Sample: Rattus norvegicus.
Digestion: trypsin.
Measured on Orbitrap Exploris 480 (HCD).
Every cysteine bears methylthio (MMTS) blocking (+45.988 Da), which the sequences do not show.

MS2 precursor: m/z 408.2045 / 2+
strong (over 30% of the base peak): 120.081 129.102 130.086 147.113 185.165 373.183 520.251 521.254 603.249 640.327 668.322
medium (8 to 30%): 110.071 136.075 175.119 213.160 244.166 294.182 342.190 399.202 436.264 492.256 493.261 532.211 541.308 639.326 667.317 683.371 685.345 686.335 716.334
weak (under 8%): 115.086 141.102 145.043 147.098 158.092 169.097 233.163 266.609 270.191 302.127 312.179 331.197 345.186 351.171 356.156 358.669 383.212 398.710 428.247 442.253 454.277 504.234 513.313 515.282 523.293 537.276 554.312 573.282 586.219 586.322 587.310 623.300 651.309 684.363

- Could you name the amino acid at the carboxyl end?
  Arginine [R].

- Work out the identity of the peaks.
  175.119  y1
312.179  y2
383.212  y3
532.211  y4
266.609  y4 2+
603.249  y5
302.127  y5 2+
716.334  y6
358.669  y6 2+
213.160  b2
504.234  b5
158.092  y1-NH3
586.219  y5-NH3
185.165  a2
399.202  prec-H2O 2+
110.071  imm(H)

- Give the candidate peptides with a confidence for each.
  VLACAHR (0.99)

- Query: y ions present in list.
  y1, y2, y3, y4, y5 and y6.